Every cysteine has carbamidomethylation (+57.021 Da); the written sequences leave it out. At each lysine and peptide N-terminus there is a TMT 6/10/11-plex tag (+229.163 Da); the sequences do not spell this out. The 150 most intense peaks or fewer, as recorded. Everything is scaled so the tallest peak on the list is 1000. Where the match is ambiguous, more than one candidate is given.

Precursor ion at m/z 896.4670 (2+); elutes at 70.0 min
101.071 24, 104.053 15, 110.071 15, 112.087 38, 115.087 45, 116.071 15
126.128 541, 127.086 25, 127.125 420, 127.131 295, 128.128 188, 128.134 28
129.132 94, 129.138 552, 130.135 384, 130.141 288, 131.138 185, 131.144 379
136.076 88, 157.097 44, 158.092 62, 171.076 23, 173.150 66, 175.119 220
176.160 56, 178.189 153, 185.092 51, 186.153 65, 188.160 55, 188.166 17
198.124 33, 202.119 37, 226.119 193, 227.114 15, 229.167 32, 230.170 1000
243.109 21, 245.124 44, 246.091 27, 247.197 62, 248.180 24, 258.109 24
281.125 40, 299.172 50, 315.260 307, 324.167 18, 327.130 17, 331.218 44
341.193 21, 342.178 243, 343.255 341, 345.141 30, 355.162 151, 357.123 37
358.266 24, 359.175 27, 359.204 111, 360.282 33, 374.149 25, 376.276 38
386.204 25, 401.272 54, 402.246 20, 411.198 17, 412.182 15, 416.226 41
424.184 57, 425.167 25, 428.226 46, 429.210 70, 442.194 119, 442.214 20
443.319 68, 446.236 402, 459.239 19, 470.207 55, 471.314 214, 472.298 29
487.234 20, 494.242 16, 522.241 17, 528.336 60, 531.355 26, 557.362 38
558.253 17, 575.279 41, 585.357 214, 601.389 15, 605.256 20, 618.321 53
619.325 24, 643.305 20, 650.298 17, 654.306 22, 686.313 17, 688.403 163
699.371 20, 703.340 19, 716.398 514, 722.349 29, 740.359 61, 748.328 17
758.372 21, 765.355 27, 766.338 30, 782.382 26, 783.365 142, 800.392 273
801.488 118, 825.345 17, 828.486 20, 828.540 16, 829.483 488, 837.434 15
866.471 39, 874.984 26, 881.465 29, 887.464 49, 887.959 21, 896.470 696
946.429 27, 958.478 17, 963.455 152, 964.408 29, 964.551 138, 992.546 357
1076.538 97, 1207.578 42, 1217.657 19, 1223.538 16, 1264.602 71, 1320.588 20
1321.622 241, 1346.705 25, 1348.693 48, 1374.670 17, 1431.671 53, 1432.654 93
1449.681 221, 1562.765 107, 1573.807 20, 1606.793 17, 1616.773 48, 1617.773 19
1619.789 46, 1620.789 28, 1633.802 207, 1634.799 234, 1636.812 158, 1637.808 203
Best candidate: LQGGMLYPQESPSR (99%)
Modified residues: only the fixed ones
Monoisotopic mass: 1790.9188 Da
Mass error: +0.4 ppm
Explained intensity: 79%
Cleavages seen: 12 of 13
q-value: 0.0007
From protein: Beta-glucuronidase (GUSB, P08236)
Stretches of unproven order: P12-S13
Peaks accounted for:
101.07 imm. Q
104.05 imm. M
112.09 imm. R-NH3
126.13 reporter ion
127.13 reporter ion
127.13 reporter ion
128.13 reporter ion
128.13 reporter ion
129.13 reporter ion
129.14 reporter ion
130.14 reporter ion
130.14 reporter ion
131.14 reporter ion
131.14 reporter ion
136.08 imm. Y
157.10 int(SP-CO)
158.09 y1-NH3
175.12 y1
185.09 int(SP)
198.12 int(PQ-CO)
226.12 int(PQ)
230.17 intact tag
243.11 int(QGG)
245.12 y2-NH3
246.09 int(GGM)
258.11 int(QE)
315.26 a1
327.13 int(QES-H2O)
341.19 y3-H2O
342.18 y3-NH3
343.26 b1
345.14 int(QES)
355.16 int(PQE)
359.18 int(GGML)
359.20 y3
374.15 int(QGGM)
428.23 y4-H2O
429.21 y4-NH3
442.19 int(PQES)
443.32 a2
446.24 y4
471.31 b2
528.34 b3
557.36 a4
558.25 y5-NH3
575.28 y5
585.36 b4
686.31 y6-NH3
688.40 a5
699.37 b5-NH3
703.34 y6
716.40 b5
782.38 y7-H2O
783.37 y7-NH3
800.39 y7
801.49 a6
829.48 b6
887.46 precursor-H2O++
887.96 precursor-H2O++ iso1
896.47 precursor++
946.43 y8-NH3
963.46 y8
964.55 a7
992.55 b7
1076.54 y9
1207.58 y10
1217.66 b9
1264.60 y11
1321.62 y12
1346.71 b10
1431.67 y13-H2O
1432.65 y13-NH3
1449.68 y13

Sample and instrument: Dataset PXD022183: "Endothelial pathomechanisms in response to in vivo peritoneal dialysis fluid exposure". The biological material was derived from Homo sapiens. The sample was digested using trypsin. Precursors were fragmented using HCD; instrument: Q Exactive.